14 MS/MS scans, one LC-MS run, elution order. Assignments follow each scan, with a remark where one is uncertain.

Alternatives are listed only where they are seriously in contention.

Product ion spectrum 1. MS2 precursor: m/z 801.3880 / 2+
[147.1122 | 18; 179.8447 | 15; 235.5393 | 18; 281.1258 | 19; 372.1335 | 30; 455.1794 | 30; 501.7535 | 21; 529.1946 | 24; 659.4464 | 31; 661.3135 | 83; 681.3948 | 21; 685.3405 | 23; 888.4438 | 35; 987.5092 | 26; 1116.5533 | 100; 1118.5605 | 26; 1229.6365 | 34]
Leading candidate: NPC[Carbamidomethyl]IEVNIAQGEEK as its M+1 isotope
Reliability: highly likely
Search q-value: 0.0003
Order not fixed by the main ion series: N1-C3, N7-I8, A9-E13
Peak labels: 1116.5533: y10; 661.3135: y6; 888.4438: y8; 1229.6365: y11; 372.1335: b3; 987.5092: y9; 147.1122: y1

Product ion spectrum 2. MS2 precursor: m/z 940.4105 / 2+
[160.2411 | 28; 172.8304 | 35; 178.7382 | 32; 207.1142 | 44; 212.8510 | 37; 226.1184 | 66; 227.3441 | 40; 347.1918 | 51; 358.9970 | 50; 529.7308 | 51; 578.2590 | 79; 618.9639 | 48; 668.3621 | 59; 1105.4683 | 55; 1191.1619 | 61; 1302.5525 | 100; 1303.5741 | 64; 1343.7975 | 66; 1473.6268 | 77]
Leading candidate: ATAYGPDVYGAVDAC[Carbamidomethyl]AEK with a sodium ion in place of a proton (+21.982 Da); the site is not settled
Reliability: about even
Peak labels: 1302.5525: b13; 578.2590: y5; 1473.6268: y14; 226.1184: b3-H2O; 347.1918: y3

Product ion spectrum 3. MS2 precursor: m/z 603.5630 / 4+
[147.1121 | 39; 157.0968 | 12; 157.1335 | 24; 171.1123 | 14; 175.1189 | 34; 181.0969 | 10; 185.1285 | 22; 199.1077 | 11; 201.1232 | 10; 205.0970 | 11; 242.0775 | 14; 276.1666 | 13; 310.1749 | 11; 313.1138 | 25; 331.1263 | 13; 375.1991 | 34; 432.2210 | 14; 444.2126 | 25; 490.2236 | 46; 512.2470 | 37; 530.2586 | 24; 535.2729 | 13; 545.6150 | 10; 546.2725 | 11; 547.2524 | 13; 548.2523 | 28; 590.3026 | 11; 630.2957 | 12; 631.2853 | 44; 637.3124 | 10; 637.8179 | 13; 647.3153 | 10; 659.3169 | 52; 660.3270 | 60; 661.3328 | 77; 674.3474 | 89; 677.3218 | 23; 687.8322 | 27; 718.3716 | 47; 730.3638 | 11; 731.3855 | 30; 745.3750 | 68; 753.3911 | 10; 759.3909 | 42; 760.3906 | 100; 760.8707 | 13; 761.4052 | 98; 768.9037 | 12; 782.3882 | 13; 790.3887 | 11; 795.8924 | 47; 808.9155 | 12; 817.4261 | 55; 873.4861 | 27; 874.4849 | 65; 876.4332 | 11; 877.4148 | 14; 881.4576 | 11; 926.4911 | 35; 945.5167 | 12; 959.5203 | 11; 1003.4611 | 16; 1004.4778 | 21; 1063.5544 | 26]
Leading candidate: QSGTVGFVPTMGALHTGHEELIK as its M+2 isotope
Reliability: highly likely
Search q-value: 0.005
Order not fixed by the main ion series: Q1-G6, M11-L14, T16-I22
Peak labels: 760.3906: y14-NH3 2+; 817.4261: y15 2+; 659.3169: b7-H2O; 718.3716: y13 2+; 147.1121: y1; 512.2470: b6-H2O; 926.4911: y8; 1063.5544: y9; 530.2586: b6; 677.3218: b7; 808.9155: y15-NH3 2+; 768.9037: y14 2+

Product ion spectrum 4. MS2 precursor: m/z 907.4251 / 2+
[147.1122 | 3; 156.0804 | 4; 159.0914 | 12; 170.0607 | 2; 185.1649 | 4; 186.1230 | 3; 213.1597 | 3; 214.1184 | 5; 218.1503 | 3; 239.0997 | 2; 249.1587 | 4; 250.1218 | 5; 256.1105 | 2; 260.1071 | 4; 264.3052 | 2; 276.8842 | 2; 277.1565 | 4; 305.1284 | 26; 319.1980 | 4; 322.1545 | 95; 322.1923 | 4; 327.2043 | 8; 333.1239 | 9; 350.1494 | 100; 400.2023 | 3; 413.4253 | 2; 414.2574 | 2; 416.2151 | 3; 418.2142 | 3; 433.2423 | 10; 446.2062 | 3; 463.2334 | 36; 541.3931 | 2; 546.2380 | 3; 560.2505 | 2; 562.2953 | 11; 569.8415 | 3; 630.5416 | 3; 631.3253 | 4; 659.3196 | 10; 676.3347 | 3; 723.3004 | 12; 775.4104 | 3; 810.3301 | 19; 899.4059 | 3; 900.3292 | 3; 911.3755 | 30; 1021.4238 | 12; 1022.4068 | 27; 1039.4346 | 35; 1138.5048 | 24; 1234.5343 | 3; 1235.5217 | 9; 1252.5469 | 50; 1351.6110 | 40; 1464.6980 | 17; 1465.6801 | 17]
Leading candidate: WYIVNVQTSC[Carbamidomethyl]EN[Deamidated]TAK
Reliability: about even
Peak labels: 350.1494: b2; 322.1545: a2; 1252.5469: y11; 1351.6110: y12; 463.2334: b3; 1039.4346: y9; 911.3755: y8; 1022.4068: y9-NH3; 1138.5048: y10; 810.3301: y7; 1464.6980: y13; 723.3004: y6; 159.0914: imm W; 1021.4238: y9-H2O; 562.2953: b4; 659.3196: b5-NH3; 1235.5217: y11-NH3; 327.2043: internal IVN; 214.1184: internal VN; 319.1980: y3; 277.1565: internal YI; 185.1649: internal IV-CO; 249.1587: internal YI-CO; 775.4104: b6; 147.1122: y1; 186.1230: internal VN-CO; 213.1597: internal IV; 416.2151: y4-H2O; 218.1503: y2; 546.2380: y5-NH3

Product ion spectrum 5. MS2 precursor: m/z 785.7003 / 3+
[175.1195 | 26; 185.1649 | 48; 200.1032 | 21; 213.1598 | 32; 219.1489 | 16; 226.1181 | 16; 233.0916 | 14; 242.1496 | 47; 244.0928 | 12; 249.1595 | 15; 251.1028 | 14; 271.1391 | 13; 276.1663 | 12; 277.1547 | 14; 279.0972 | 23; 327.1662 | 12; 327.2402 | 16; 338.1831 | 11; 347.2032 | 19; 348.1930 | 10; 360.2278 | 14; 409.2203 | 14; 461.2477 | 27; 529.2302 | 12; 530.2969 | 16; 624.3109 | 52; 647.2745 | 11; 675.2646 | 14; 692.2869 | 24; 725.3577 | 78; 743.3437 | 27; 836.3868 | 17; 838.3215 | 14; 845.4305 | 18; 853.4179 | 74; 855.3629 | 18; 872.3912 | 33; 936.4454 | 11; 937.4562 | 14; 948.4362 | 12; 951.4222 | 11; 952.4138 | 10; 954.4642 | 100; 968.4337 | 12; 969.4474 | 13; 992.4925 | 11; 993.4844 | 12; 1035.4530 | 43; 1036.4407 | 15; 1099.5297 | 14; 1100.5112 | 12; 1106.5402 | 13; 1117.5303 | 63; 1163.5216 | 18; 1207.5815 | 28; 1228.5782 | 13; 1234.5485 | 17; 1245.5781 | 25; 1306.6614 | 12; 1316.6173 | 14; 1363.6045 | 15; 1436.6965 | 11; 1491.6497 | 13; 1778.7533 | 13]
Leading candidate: YDAN[Deamidated]NIYLAAQYTQTYNATR
Reliability: more likely than not
Could also be: YDANN[Deamidated]IYLAAQYTQTYNATR (less likely)
Positional isomers that this scan does not fully resolve.
Peak labels, taking the likeliest candidate: 954.4642: y8; 725.3577: y6; 853.4179: y7; 1117.5303: y9; 624.3109: y5; 461.2477: y4; 175.1195: y1; 1245.5781: y10; 692.2869: b6; 279.0972: b2; 200.1032: internal AQ; 347.2032: y3; 855.3629: b7; 836.3868: y7-NH3; 249.1595: internal IY-CO; 277.1547: internal IY; 838.3215: b7-NH3; 937.4562: y16-NH3 2+; 1316.6173: y11; 675.2646: b6-NH3; 1099.5297: y9-H2O; 251.1028: a2; 271.1391: internal AAQ; 968.4337: b8; 1100.5112: y9-NH3; 276.1663: y2; 951.4222: b8-NH3; 936.4454: y8-H2O; 348.1930: internal YLA

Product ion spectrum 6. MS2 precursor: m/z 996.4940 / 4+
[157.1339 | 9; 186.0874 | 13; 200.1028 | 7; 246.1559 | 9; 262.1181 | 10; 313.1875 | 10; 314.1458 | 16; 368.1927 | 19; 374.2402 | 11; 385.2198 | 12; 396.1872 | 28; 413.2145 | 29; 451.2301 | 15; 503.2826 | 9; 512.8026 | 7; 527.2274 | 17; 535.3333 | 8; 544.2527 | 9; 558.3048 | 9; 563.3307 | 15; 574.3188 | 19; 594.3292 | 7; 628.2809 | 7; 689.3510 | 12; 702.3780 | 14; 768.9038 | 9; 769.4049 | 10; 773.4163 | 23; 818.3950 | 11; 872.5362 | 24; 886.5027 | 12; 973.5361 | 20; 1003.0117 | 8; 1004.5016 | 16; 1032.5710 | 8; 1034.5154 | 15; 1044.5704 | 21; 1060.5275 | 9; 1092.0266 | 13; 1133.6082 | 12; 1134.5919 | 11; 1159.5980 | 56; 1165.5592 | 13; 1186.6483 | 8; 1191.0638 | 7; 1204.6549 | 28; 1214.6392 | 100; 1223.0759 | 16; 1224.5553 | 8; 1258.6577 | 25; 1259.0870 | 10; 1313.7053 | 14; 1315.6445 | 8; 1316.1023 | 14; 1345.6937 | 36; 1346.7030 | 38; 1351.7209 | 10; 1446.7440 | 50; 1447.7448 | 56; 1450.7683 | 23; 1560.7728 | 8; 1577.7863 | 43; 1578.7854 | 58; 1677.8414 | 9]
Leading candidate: AIQLHPLVC[Carbamidomethyl]TAFNADFDGDQM[Oxidation]AVHVPLSVESQVEAR as its M+2 isotope
Reliability: highly likely
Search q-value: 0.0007
Order not fixed by the main ion series: A1-Q3, L4-H5, P6-V8, N13-A14, G18-V23, P26-L27, S28-V29, S31-E34, A35-R36
Peak labels: 1214.6392: y11; 1447.7448: b13-H2O; 1204.6549: b11; 872.5362: b8; 1450.7683: y13; 1223.0759: y22 2+; 1004.5016: y9; 563.3307: b5; 1034.5154: y19 2+; 1313.7053: y12; 1092.0266: y20 2+; 1165.5592: y21 2+; 689.3510: y6; 1133.6082: b10; 818.3950: y7; 1351.7209: b12; 313.1875: b3; 769.4049: b14 2+ isotope; 157.1339: a2; 768.9038: b14 2+; 246.1559: y2; 558.3048: b10-H2O 2+; 535.3333: a5; 1032.5710: b9; 1186.6483: b11-H2O

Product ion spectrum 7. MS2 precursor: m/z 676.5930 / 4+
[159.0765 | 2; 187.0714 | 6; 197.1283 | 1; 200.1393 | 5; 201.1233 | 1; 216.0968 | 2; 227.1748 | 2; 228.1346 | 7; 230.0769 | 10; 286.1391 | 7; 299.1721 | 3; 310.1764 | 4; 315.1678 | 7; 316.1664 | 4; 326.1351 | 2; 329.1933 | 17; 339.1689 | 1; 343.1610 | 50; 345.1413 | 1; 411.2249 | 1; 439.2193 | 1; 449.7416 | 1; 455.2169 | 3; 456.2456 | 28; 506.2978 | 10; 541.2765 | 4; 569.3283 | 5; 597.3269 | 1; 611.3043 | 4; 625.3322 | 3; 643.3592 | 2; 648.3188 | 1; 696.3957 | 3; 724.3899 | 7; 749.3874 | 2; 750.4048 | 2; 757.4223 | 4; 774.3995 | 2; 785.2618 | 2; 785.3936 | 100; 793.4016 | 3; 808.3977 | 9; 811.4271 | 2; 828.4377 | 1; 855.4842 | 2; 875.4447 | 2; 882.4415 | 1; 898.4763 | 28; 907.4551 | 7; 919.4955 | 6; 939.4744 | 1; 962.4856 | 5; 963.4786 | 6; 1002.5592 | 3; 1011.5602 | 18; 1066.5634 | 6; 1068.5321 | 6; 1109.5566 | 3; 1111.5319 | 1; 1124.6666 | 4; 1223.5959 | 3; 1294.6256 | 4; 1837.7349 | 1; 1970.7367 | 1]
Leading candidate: VPLEDGISQEINLANFSTMHPVYK as its M+1 isotope
Reliability: highly likely
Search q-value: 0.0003
Order not fixed by the main ion series: V1-P2, L3-G6, I11-L13, P21-V22, Y23-K24
Peak labels: 506.2978: y4; 724.3899: b7; 1068.5321: b10; 962.4856: y8; 1294.6256: y11; 310.1764: y2; 611.3043: b6; 696.3957: a7; 1223.5959: y10; 1109.5566: y9; 793.4016: b8-H2O; 875.4447: y7; 811.4271: b8; 774.3995: y6; 643.3592: y5; 197.1283: b2; 939.4744: b9; 882.4415: y15 2+

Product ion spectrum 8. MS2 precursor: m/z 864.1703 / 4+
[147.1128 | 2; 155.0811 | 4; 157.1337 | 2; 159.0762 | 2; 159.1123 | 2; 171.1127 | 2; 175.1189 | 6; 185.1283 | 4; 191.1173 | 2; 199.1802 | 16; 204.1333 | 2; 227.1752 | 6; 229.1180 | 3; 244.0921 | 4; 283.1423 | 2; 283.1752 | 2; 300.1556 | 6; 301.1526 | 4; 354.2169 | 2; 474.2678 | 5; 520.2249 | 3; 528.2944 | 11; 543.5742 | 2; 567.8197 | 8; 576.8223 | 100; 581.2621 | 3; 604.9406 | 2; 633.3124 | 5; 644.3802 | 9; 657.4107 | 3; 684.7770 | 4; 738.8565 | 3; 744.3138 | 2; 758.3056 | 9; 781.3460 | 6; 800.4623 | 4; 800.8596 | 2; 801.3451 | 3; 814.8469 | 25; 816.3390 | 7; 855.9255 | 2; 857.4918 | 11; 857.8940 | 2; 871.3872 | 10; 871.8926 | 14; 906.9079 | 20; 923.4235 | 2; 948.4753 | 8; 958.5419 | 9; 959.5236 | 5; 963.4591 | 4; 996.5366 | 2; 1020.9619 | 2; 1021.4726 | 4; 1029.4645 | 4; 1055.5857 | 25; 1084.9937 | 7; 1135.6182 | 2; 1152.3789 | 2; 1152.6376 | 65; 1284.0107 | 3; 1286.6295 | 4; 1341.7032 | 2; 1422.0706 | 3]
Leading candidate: AKDEEAHPMDEDFLLAIDAGMPPTGGVGIGIER as its M+2 isotope
Reliability: almost certain
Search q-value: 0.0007
Order not fixed by the main ion series: A1-H7, P8-D12, A19-G20, G26-V27, G28-I29, G30-E32
Peak labels: 576.8223: y12 2+; 1152.6376: y12; 1055.5857: y11; 814.8469: b14 2+; 906.9079: b16 2+; 199.1802: internal LL-CO; 871.8926: b15 2+ isotope; 528.2944: y11 2+; 857.4918: y9; 871.3872: b15 2+; 758.3056: b13 2+; 958.5419: y10; 644.3802: y6; 567.8197: y12-H2O 2+; 1084.9937: b20 2+; 300.1556: internal AID; 781.3460: b7; 227.1752: internal LL; 175.1189: y1; 474.2678: y4; 185.1283: internal LA; 800.4623: y8; 684.7770: b12 2+; 963.4591: b17 2+; 1021.4726: b18 2+ isotope; 244.0921: internal DAG; 229.1180: internal ID; 581.2621: b15 3+; 1020.9619: b18 2+; 171.1127: internal GI; 604.9406: b16 3+; 543.5742: b14 3+; 157.1337: internal LA-CO; 1135.6182: y12-NH3; 159.0762: internal TG

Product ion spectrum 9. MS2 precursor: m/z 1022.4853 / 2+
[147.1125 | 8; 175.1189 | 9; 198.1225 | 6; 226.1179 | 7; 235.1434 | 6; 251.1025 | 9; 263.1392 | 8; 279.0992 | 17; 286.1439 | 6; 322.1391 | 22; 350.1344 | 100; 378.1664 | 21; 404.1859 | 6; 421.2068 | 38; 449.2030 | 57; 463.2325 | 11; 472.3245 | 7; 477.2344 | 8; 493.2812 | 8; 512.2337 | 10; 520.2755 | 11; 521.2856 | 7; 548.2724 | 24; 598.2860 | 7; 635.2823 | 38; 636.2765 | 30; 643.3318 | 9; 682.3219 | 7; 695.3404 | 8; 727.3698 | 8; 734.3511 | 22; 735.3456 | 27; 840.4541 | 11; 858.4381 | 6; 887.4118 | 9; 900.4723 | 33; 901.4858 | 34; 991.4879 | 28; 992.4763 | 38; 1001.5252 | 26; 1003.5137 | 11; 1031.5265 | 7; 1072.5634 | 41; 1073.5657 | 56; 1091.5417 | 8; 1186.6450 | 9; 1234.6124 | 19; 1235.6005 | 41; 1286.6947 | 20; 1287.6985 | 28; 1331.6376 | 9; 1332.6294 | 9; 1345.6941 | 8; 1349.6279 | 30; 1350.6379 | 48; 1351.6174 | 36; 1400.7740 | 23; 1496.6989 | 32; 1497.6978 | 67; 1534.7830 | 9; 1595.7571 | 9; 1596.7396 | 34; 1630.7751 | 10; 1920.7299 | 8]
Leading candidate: ADYVVFN[Deamidated]GSVGSLVGDNAMK
Reliability: about even
Peak labels: 350.1344: b3; 449.2030: b4; 1350.6379: y14 isotope; 635.2823: y6; 421.2068: a4; 1496.6989: y15; 1349.6279: y14; 991.4879: y10; 548.2724: b5; 734.3511: y7; 322.1391: a3; 378.1664: internal DYV; 1234.6124: y13; 520.2755: a5; 463.2325: y4; 1332.6294: y14-H2O isotope; 1331.6376: y14-H2O; 147.1125: y1; 695.3404: b6; 477.2344: internal DYVV

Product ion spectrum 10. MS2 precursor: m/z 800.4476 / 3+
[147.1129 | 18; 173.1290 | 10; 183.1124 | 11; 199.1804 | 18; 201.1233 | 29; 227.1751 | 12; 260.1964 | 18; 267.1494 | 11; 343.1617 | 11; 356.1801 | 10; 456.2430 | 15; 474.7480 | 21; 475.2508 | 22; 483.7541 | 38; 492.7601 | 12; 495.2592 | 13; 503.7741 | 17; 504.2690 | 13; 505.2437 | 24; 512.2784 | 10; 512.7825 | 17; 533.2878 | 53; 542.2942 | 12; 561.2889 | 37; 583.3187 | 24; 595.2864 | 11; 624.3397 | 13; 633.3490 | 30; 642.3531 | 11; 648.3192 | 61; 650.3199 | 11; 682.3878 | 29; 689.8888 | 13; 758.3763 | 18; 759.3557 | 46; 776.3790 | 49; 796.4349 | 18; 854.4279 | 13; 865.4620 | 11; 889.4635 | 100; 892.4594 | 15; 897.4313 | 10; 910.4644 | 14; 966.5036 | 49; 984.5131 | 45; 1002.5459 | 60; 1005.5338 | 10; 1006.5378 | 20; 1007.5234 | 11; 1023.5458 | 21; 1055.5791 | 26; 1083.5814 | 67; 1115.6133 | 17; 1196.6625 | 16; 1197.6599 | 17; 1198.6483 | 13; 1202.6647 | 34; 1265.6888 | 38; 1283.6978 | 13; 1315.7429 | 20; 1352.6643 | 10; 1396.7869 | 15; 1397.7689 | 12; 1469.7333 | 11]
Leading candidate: SRPELVNSTVISLLLQSGDELK as its M+1 isotope
Reliability: almost certain
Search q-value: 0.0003
Order not fixed by the main ion series: S1-L5, S8-T9, D19-E20
Peak labels: 889.4635: y8; 1083.5814: b10; 648.3192: y6; 1002.5459: y9; 533.2878: b10-H2O 2+; 776.3790: y7; 966.5036: b9-H2O; 759.3557: y7-NH3; 984.5131: b9; 1265.6888: b12-H2O; 483.7541: b9-H2O 2+; 561.2889: y5; 1202.6647: y11; 633.3490: b12-H2O 2+; 682.3878: b6; 201.1233: internal TV; 1055.5791: a10; 583.3187: b5; 1315.7429: y12; 147.1129: y1; 260.1964: y2; 199.1804: internal LL-CO; 758.3763: y7-H2O; 796.4349: b7; 1197.6599: b11 isotope; 1196.6625: b11; 1396.7869: b13; 456.2430: internal ELVN; 1283.6978: b12; 504.2690: y4; 689.8888: b13-H2O 2+; 542.2942: b10 2+; 492.7601: b9 2+; 227.1751: internal LL; 865.4620: b8-H2O; 642.3531: b12 2+; 183.1124: internal TV-H2O; 173.1290: internal TV-CO

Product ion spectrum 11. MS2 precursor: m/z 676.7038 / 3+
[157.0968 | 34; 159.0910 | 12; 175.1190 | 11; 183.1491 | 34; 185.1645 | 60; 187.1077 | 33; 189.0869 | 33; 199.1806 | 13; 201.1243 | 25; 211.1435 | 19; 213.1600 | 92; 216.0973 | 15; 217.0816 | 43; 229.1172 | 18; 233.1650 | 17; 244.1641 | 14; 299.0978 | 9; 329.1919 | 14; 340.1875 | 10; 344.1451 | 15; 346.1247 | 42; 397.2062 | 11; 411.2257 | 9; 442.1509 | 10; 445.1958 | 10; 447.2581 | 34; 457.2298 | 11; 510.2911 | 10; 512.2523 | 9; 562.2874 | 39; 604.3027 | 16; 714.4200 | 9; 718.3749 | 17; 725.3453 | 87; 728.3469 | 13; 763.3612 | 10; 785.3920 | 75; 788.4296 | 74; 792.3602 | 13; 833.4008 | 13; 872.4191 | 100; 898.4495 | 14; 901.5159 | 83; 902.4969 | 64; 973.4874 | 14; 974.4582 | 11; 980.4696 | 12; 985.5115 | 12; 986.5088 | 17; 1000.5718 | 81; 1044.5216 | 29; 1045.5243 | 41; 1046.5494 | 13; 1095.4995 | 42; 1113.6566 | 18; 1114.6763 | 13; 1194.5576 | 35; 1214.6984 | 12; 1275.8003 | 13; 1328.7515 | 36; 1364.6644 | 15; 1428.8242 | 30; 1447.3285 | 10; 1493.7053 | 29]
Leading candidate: GVSEEVVNTLVLLAEK[Carboxymethyl]NR
Reliability: more likely than not
Peak labels: 901.5159: y7; 1000.5718: y8; 788.4296: y6; 346.1247: internal SEE; 1328.7515: y11; 157.0968: b2; 1113.6566: y9; 604.3027: y4; 1214.6984: y10; 457.2298: internal EEVV; 175.1190: y1; 445.1958: internal VSEE; 714.4200: y12 2+

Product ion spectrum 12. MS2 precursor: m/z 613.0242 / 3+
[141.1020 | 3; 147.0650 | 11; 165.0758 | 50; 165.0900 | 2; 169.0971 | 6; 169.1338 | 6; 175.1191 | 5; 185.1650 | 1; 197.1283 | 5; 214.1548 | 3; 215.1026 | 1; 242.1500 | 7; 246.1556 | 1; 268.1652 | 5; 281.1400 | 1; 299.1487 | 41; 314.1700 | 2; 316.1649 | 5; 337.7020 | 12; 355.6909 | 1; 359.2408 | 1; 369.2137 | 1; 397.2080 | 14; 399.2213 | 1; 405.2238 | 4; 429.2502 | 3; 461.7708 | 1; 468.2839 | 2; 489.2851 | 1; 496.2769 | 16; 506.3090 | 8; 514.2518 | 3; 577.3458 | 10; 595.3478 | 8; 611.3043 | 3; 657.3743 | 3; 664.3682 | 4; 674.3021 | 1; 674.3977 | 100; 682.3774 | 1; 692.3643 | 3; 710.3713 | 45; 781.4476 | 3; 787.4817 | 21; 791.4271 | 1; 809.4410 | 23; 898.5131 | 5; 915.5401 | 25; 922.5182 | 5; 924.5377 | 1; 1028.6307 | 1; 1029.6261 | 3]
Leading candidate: PVAEVVDVIQLPAFLAR
Reliability: almost certain
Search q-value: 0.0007
Order not fixed by the main ion series: P1-V2
Peak labels: 674.3977: y6; 710.3713: b7; 915.5401: y8; 809.4410: b8; 787.4817: y7; 496.2769: b5; 397.2080: b4; 337.7020: y6 2+; 577.3458: y5; 595.3478: b6; 506.3090: y4; 242.1500: internal IQ; 169.1338: a2; 169.0971: internal PA; 175.1191: y1; 898.5131: y8-NH3; 197.1283: b2; 922.5182: b9; 268.1652: b3; 316.1649: internal PAF; 781.4476: a8; 429.2502: internal LPAF; 657.3743: y6-NH3; 692.3643: b7-H2O; 214.1548: internal IQ-CO; 141.1020: internal PA-CO; 314.1700: internal VVD; 468.2839: a5; 215.1026: internal VD; 399.2213: internal VAEV; 359.2408: y3; 791.4271: b8-H2O; 369.2137: a4; 246.1556: y2; 1028.6307: y9; 682.3774: a7; 489.2851: y4-NH3

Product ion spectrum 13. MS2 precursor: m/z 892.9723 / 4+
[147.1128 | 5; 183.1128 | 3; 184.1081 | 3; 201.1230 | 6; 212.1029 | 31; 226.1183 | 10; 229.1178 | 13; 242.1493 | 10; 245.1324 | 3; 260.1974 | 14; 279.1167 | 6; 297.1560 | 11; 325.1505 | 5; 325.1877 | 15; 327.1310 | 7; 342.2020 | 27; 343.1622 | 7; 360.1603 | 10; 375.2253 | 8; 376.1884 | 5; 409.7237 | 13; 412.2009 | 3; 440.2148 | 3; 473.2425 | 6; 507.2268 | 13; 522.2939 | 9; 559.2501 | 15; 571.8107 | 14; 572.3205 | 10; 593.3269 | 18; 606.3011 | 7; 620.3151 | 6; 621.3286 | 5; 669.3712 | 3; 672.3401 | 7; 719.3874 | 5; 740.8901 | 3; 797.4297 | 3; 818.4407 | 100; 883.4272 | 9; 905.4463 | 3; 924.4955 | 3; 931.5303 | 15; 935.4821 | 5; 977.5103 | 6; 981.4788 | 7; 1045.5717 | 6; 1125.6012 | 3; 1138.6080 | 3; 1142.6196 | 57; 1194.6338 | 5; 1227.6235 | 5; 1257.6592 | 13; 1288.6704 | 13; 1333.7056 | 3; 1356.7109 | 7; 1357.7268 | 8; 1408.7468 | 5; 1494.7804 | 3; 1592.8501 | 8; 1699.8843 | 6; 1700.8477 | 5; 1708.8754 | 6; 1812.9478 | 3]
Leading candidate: LDIMFVDALNRPWQLGTLQVDPNLPQAFDLK as its M+1 isotope
Reliability: almost certain
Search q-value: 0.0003
Order not fixed by the main ion series: L1-D2, D7-A8, L9-R11, P12-Q14, T17-Q19, P25-Q26
Peak labels: 818.4407: y7; 1142.6196: y10; 212.1029: internal PN; 342.2020: b3; 593.3269: y5; 559.2501: internal PQAFD; 931.5303: y8; 325.1877: internal PNL; 571.8107: y10 2+; 260.1974: y2; 229.1178: b2; 1288.6704: b11; 1257.6592: y11; 409.7237: y7 2+; 507.2268: internal DIMF; 297.1560: internal PQA; 226.1183: internal PQ; 360.1603: internal DIM; 242.1493: internal QL; 522.2939: y4; 375.2253: y3; 343.1622: internal QVD; 1356.7109: y12; 672.3401: internal PQAFDL; 327.1310: internal DPN; 620.3151: b5; 473.2425: b4; 1045.5717: y9; 279.1167: internal MF; 201.1230: a2; 977.5103: b17-NH3 2+; 1699.8843: b14; 376.1884: internal FDL; 147.1128: y1; 719.3874: b6; 935.4821: b16 2+; 184.1081: internal PN-CO; 245.1324: internal IM; 1812.9478: b15; 1125.6012: y10-NH3; 905.4463: b8; 412.2009: internal PWQ; 440.2148: internal QVDP

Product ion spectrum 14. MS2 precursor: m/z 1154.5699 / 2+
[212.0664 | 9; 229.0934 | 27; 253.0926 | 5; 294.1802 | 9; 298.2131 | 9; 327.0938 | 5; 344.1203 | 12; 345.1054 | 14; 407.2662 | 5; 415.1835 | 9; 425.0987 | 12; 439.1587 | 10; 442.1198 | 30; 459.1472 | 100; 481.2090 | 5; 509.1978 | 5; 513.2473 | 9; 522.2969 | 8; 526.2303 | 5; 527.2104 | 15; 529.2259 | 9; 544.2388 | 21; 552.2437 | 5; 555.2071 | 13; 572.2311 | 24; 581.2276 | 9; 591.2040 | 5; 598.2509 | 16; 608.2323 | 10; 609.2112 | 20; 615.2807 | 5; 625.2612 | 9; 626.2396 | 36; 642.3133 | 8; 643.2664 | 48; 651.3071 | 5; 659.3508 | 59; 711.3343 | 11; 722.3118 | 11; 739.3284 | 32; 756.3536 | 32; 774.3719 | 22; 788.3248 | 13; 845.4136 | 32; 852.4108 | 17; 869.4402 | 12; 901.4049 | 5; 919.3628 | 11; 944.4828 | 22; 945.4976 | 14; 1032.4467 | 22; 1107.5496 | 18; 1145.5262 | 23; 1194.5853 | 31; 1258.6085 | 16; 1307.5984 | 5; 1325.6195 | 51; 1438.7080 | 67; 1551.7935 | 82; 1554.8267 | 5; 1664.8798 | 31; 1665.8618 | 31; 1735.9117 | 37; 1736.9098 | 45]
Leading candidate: NNDDIAIIIMSYVADHDIFK as its M+1 isotope
Reliability: almost certain
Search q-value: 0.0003
Order not fixed by the main ion series: F19-K20
Peak labels: 459.1472: b4; 1551.7935: y13; 1438.7080: y12; 659.3508: y5; 1325.6195: y11; 643.2664: b6; 1736.9098: y15 isotope; 1735.9117: y15; 626.2396: b6-NH3; 756.3536: b7; 845.4136: y7; 739.3284: b7-NH3; 1194.5853: y10; 1664.8798: y14; 442.1198: b4-NH3; 229.0934: b2; 572.2311: b5; 774.3719: y6; 944.4828: y8; 544.2388: a5; 1107.5496: y9; 852.4108: b8-NH3; 345.1054: internal NDD; 555.2071: b5-NH3; 344.1203: b3; 869.4402: b8; 711.3343: y12-NH3 2+; 439.1587: internal ADHD; 415.1835: internal DDIA; 513.2473: internal HDIF; 298.2131: internal IAI; 212.0664: b2-NH3; 294.1802: y2; 625.2612: b6-H2O; 522.2969: y4; 253.0926: internal DH; 407.2662: y3; 327.0938: b3-NH3; 481.2090: internal MSYV; 1307.5984: y11-H2O

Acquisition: Experimental condition: organism: Bdellovibrio bacteriovorus; material: cells; extract: whole cell extract; method: Q Exactive, HCD, 120 min gradient. Digestion protease: trypsin. Ions fragmented via HCD.